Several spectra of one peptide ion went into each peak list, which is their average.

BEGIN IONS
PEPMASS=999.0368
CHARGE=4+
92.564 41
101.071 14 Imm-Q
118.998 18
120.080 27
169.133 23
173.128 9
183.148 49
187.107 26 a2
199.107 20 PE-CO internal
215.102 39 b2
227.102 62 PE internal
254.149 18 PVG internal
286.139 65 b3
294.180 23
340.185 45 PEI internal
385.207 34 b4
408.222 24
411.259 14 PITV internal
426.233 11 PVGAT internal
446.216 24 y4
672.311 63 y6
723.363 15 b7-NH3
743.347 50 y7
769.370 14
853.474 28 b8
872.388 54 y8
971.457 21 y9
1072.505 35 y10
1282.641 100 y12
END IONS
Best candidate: DVAVLNQLPLVQPEIVPVGATIDDTLPITVEAPEACPR [fairly high]
Mods: none
Elemental formula: C178H294N44O57S
Backbone bonds with an ion: 11 of 37
Protein match: Phenylalanine--tRNA ligase beta subunit (pheT, P07395)
Location: 178-215
Organism: Escherichia coli
Order not fixed by the main ion series: D1-V2, L5-L8, P9-L26, P27-I28, P33-E34, A35-R38

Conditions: Sample organism: Escherichia coli. Fragmentation by HCD.